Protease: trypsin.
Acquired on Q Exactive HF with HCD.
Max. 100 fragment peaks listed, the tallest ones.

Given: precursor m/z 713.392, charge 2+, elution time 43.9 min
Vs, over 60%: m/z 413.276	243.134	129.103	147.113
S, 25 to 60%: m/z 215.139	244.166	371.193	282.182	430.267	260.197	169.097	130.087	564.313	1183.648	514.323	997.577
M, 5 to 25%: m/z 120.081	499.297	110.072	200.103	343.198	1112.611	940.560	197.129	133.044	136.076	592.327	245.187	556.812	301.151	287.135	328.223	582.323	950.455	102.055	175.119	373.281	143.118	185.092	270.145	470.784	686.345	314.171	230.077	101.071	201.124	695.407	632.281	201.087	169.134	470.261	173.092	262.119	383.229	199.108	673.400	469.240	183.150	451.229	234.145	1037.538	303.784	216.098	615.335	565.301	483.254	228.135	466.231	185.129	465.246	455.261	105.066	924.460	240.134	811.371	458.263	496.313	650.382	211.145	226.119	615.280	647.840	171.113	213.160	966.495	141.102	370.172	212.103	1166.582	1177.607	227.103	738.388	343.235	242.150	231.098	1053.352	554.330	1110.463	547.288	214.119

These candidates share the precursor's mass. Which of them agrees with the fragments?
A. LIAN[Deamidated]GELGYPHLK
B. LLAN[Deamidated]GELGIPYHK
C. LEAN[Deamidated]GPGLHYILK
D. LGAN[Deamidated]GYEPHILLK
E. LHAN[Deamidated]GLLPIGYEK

Choice C (LEAN[Deamidated]GPGLHYILK). Ion matches (b and y): 4 for A, 2 for B, 15 for C, 6 for D and 1 for E.

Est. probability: 0.99
Annotated peaks:
243.13  b2
129.10  y1-H2O
147.11  y1
215.14  a2
260.20  y2
130.09  y1-NH3
1183.65  y11
997.58  y9
499.30  y9^2
110.07  imm. H
1112.61  y10
940.56  y8
136.08  imm. Y
592.33  y11^2
556.81  y10^2
102.06  imm. E
373.28  y3
470.78  y8^2
314.17  b3
673.40  y5
647.84  y12-H2O^2
212.10  int GPG
1166.58  b11